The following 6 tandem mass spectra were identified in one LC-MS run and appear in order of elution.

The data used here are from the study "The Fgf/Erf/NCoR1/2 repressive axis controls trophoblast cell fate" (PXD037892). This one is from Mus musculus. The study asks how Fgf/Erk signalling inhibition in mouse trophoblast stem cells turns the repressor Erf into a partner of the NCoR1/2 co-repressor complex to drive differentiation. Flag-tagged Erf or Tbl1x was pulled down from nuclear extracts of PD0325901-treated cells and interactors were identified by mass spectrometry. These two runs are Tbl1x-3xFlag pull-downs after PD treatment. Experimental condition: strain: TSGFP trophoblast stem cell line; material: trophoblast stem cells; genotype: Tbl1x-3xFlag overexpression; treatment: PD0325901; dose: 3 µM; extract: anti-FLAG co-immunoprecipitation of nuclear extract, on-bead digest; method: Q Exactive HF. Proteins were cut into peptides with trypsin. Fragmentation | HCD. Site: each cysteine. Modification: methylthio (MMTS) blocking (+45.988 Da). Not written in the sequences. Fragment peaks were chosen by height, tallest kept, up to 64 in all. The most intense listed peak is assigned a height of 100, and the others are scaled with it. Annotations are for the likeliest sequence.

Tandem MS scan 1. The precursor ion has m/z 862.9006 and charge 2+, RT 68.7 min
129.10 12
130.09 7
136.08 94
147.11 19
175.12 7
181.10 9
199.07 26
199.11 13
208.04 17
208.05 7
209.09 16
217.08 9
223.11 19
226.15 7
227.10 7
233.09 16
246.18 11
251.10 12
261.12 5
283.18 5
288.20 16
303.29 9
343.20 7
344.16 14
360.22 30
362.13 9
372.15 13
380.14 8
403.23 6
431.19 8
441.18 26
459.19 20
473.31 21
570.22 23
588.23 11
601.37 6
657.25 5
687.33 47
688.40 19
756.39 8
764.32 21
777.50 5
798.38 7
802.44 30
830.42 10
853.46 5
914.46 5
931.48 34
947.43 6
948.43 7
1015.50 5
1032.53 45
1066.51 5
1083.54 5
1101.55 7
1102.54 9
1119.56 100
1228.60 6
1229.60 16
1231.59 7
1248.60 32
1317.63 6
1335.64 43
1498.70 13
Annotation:
y1 +K	147.11
y2 +V	246.18
y3 +N	360.22
y4 +L	473.31
y5 +Q	601.37
y6 +S	688.40
y7 +N	802.44
y8 +E	931.48
y9 +T	1032.53
y10 +S	1119.56
y11 +E	1248.60
y12 +S	1335.64
y13 +Y	1498.70
y14++ +P	798.38
b2 +EP	227.10
y1-H2O	129.10
y1-NH3	130.09
y3-NH3	343.20
y8-NH3	914.46
y9-NH3	1015.50
y10-H2O	1101.55
y10-NH3	1102.54
y11-NH3	1231.59
y12-H2O	1317.63
b2-H2O	209.09
b3-H2O	372.15
b4-H2O	459.19
b5-H2O	588.23
a2	199.11
SE-H2O internal	199.07
SE internal	217.08
YS-CO internal	223.11
YS-H2O internal	233.09
YS internal	251.10
PY internal	261.12
YSE-H2O internal	362.13
YSE internal	380.14
Y immonium	136.08
Candidate peptides:
1. EPYSESTENSQLNVK: 99%
Bond coverage: 14 of 14
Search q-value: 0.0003

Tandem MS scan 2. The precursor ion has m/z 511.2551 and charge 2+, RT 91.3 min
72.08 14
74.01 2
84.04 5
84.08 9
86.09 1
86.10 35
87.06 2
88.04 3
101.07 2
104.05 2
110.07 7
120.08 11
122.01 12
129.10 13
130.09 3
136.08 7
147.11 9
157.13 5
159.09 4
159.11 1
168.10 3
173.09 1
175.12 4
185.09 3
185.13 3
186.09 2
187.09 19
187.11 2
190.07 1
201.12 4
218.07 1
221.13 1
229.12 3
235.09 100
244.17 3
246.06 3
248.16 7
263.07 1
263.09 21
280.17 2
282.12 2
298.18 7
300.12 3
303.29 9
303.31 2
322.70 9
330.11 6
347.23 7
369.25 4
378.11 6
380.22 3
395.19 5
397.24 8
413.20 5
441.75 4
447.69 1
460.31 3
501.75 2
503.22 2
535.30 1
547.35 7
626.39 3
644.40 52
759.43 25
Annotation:
y1 +K	147.11
y2 +T	248.16
y3 +V	347.23
y4 +L	460.31
y5 +S	547.35
y6 +P	644.40
y6++	322.70
y7 +D	759.43
y7++	380.22
b2 +CL	263.09
b3 +D	378.11
y1-H2O	129.10
y1-NH3	130.09
y6-H2O	626.39
a1	122.01
a2	235.09
PS internal	185.09
SL internal	201.12
LD internal	229.12
PSL-H2O internal	280.17
PSL internal	298.18
DPS internal	300.12
PSLV internal	397.24
LDPS internal	413.20
V immonium	72.08
K-NH3 immonium	84.08
L/I immonium	86.10
D immonium	88.04
Candidate peptides:
1. CLDPSLVTK: 99%
Bond coverage: 7 of 8
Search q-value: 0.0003

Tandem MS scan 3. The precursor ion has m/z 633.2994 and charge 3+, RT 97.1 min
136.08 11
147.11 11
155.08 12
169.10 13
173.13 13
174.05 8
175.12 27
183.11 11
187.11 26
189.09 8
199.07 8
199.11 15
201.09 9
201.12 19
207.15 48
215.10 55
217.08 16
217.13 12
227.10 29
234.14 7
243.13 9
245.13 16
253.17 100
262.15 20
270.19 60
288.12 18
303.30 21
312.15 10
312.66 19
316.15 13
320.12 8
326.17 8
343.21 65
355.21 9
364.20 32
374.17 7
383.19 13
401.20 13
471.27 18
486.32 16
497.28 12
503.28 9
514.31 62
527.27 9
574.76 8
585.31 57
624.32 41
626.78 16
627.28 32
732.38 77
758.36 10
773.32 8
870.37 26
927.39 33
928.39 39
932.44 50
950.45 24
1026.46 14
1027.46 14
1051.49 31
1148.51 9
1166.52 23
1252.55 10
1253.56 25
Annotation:
y1 +R	175.12
y5	527.27
y6 +P	624.32
y6++	312.66
y7 +C	773.32
y8 +P	870.37
y9 +G	927.39
y10 +V	1026.46
y12 +PE	1252.55
y12++	626.78
b2 +LS	201.12
b4 +EA	401.20
b2-H2O	183.11
b3-H2O	312.15
b4-H2O	383.19
b12-H2O	1253.56
a2	173.13
SEA internal	288.12
PEV internal	326.17
y12++ iso1	627.28
y9 iso1	928.39
y10 iso1	1027.46
Candidate peptides:
1. LSEALEPEVGPCPGSAHR isolated at M+3: 99%
Bond coverage: 10 of 17
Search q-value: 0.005

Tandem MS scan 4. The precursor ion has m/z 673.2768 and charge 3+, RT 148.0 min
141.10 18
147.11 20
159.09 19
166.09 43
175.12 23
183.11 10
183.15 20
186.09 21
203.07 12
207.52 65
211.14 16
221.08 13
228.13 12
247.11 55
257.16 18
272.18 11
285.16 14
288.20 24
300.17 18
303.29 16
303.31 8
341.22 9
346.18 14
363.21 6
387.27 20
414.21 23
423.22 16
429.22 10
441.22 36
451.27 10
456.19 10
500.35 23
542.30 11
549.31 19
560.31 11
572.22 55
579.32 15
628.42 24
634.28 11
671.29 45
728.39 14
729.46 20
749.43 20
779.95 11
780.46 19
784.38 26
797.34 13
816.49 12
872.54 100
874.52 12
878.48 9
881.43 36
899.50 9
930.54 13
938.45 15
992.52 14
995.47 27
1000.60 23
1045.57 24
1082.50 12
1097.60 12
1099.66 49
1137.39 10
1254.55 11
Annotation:
y1 +K	147.11
y3 +FE	423.22
y4 +C	572.22
y5 +V	671.29
y6 +L	784.38
y7 +P	881.43
y7++	441.22
y8 +G	938.45
y9 +G	995.47
y10 +S	1082.50
y12 +GD	1254.55
b3 +AGG	186.09
b4 +V	285.16
b13	1137.39
a4	257.16
Candidate peptides:
1. AGGVDSCQGDSGGPLVCFEK: 99%
Bond coverage: 12 of 19
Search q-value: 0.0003

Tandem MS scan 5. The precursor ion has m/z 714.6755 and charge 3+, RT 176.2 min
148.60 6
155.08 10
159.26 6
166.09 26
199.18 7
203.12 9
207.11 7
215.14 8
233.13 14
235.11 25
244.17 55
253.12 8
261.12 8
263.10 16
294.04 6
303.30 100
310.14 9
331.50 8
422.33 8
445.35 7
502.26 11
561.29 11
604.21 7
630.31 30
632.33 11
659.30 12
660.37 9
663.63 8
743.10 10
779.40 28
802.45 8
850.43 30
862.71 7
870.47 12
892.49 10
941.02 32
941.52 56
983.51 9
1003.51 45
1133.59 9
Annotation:
y2 +PK	244.17
y5 +TTD	561.29
y6 +A	632.33
y7 +F	779.40
y8 +A	850.43
y11 +PSV	1133.59
b2 +DF	263.10
a2	235.11
PGLFED internal	659.30
Candidate peptides:
1. DFSPGLFEDPSVAFATTDPK isolated at M+1: 90%
Bond coverage: 7 of 19
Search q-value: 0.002

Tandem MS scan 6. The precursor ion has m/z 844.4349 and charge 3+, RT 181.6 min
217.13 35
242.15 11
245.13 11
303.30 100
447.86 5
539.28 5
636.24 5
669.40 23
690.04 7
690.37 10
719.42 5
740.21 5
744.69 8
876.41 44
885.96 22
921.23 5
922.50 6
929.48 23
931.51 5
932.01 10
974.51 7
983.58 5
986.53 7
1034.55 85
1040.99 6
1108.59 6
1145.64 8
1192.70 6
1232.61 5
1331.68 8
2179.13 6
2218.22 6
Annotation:
y7	876.41
y10 +DKL	1232.61
y11 +V	1331.68
y16++	885.96
y17++ +S	929.48
y19++ +PL	1034.55
Candidate peptides:
1. MSPFPLSPAASIVDKLPECVINR isolated at M+1: 90%
Bond coverage: 6 of 22
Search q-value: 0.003